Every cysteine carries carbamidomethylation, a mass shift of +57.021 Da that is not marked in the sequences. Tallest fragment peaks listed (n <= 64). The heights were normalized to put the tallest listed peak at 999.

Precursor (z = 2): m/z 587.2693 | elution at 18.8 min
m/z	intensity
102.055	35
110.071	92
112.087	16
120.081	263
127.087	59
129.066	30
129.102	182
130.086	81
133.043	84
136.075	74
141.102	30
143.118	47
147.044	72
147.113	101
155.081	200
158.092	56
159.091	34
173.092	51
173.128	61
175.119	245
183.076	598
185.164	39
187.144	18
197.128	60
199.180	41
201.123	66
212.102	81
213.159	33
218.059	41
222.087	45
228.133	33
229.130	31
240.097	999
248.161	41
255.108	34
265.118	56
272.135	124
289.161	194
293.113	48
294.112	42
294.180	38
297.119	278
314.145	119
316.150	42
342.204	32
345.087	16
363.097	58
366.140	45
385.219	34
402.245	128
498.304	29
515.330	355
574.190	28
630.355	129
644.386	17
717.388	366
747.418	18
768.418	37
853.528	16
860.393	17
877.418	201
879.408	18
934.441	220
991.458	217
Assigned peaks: 112.087 = R-NH3 immonium; 133.043 = C(cam) immonium; 155.081 = a2; 158.092 = y1-NH3; 175.119 = y1; 183.076 = b2; 212.102 = a3; 218.059 = GC internal; 222.087 = b3-H2O; 228.133 = LN internal; 240.097 = b3; 272.135 = y2-NH3; 289.161 = y2; 297.119 = b4; 316.150 = SDL internal; 342.204 = DLL internal; 345.087 = CSD-H2O internal; 363.097 = CSD internal; 385.219 = y3-NH3; 402.245 = y3; 498.304 = y4-NH3; 515.330 = y4; 574.190 = PGGCSD internal; 630.355 = y5; 717.388 = y6; 860.393 = y7-NH3; 877.418 = y7; 934.441 = y8; 991.458 = y9
ID: [Formyl]-GPGGCSDLLNR
Match confidence: 90%
Modified residues: formylation on the N-terminus; Calculated monoisotopic mass: 1172.5244 Da; Precursor error: -0.3 ppm; Source protein: NACHT, LRR and PYD domains-containing protein 3 (Nlrp3, Q8R4B8); Protein positions: 544-554; Species: Mus musculus; Observed mass: 1172.524 Da

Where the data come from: Source organism: Mus musculus. Protease: trypsin. Acquired on Q Exactive HF with HCD.